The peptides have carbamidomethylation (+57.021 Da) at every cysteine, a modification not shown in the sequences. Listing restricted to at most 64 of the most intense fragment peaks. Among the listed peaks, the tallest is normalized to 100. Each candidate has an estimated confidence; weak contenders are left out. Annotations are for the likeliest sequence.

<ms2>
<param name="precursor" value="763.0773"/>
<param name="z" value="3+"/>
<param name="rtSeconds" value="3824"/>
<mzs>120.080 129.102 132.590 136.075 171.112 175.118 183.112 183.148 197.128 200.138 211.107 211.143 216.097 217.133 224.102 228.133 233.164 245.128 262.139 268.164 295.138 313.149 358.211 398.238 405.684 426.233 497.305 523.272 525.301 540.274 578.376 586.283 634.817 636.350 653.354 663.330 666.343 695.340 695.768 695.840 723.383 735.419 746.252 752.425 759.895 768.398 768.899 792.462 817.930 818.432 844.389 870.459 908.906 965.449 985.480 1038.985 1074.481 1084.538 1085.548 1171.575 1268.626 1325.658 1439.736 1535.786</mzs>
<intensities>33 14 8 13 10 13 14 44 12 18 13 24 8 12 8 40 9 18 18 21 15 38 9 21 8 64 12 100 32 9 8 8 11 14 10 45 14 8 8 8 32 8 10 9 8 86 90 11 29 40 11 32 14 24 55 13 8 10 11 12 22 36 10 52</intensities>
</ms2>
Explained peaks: 175.118 y1, 523.272 y4, 262.139 y4^2, 636.350 y5, 723.383 y6, 870.459 y7, 985.480 y8, 1084.538 y9, 1171.575 y10, 1268.626 y11, 634.817 y11^2, 1325.658 y12, 663.330 y12^2, 1535.786 y14, 768.398 y14^2, 817.930 y15^2, 228.133 b2, 426.233 b4, 540.274 b5, 653.354 b6, 752.425 b7, 211.107 b2-17, 200.138 a2, 398.238 a4, 171.112 internal-IG, 183.148 internal-PI-28, 197.128 internal-VP, 211.143 internal-PI, 216.097 internal-TN, 268.164 internal-PIG, 295.138 internal-NPT-18, 313.149 internal-NPT, 525.301 internal-PTNIV, 120.080 F immonium, 768.899 y14^2 isotope, 818.432 y15^2 isotope, 1085.548 y9 isotope
Call: INPTNIVPIGPSVDFSLPHNR
Match confidence: 99%
Mods: none | Calculated monoisotopic mass: 2286.2121 Da | Precursor error: -0.9 ppm | Intensity explained: 79% | Bond coverage: 15 of 20 | From protein: Uncharacterized protein LOC116295164 (LOC116295164, A0A6P8I1K6) | Precursor neutral mass: 2286.210 Da | Order not fixed by the main ion series: I1-N2, P3-T4, P8-I9, P18-N20

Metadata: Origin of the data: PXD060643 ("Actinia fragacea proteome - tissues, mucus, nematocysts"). Species of origin: Actinia fragacea. The sample: extract: SDT buffer protein extract, trypsin digest. Digestion: trypsin. MS/MS acquired on Q Exactive HF.